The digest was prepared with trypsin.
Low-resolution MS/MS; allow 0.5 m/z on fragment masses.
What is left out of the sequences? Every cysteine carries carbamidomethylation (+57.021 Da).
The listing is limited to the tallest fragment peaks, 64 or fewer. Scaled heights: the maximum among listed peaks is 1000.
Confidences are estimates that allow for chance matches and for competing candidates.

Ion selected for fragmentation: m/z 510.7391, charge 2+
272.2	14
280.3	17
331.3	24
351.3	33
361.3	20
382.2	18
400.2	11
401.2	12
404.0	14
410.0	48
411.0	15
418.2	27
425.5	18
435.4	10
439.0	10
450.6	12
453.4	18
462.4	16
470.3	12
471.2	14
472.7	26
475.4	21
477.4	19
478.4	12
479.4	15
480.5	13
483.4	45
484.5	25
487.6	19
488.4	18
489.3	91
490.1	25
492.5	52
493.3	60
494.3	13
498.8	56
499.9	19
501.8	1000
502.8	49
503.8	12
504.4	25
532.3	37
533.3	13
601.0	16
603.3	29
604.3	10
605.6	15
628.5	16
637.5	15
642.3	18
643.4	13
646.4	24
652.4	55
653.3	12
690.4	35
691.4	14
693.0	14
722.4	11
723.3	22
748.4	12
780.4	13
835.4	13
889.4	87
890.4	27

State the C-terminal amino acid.
R, arginine.

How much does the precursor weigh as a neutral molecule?
The m/z less the proton mass (1.00728), all multiplied by 2, is 1019.464 Da.

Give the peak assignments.
475.4 [y5], 532.3 [y6], 690.4 [y8], 331.3 [b4], 489.3 [b6], 501.8 [precursor-H2O^2], 533.3 [y6 iso1], 691.4 [y8 iso1]

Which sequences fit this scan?
DSGASAGGGVSR (99%)